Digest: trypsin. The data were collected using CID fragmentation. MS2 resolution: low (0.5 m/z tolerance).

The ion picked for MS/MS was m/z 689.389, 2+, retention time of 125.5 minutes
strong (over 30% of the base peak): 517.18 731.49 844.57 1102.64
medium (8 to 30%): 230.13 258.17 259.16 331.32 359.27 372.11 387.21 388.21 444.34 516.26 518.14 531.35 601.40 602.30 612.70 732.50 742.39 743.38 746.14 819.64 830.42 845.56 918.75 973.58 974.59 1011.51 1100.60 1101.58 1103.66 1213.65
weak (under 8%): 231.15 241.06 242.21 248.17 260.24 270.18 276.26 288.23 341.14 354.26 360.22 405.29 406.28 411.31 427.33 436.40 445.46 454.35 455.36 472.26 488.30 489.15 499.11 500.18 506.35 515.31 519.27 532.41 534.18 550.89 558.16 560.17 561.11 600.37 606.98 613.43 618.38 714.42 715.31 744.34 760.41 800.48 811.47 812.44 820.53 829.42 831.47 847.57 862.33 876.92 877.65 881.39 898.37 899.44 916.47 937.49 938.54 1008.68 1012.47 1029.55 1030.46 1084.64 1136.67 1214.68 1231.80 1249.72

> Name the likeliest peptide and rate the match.
QFEELISSLALK
Estimated confidence: very high

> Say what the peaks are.
y7 at 731.49, b4-NH3 at 517.18, y8 at 844.57, y10 at 1102.64, y9 at 973.58, b4-H2O at 516.26, y5 at 531.35, b6-NH3 at 743.38, y7 isotope at 732.50, b10-H2O at 1100.60, b6-H2O at 742.39, b2-NH3 at 259.16, b3-NH3 at 388.21, b11-H2O at 1213.65, y4 at 444.34, y8 isotope at 845.56, y10 isotope at 1103.66, y3 at 331.32, y9 isotope at 974.59, y6-NH3 at 601.40, b4-NH3 isotope at 518.14, b2-H2O at 258.17, b3-H2O at 387.21, b7-NH3 at 830.42, y2 at 260.24, y6 at 618.38, b6 at 760.41, y6-H2O at 600.37, b7 at 847.57, b7-H2O at 829.42, y5 isotope at 532.41, b9-H2O at 1029.55, b6-NH3 isotope at 744.34, b2 at 276.26, b8-H2O at 916.47, b4 at 534.18, b3 at 405.29, y4-NH3 at 427.33, b7-NH3 isotope at 831.47, y4 isotope at 445.46, a2 at 248.17, y11 at 1249.72, y10-H2O at 1084.64, y7-NH3 at 714.42

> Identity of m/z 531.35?
That's y5 at m/z 531.35, in other words the last 5 residues (SLALK), charge 1+.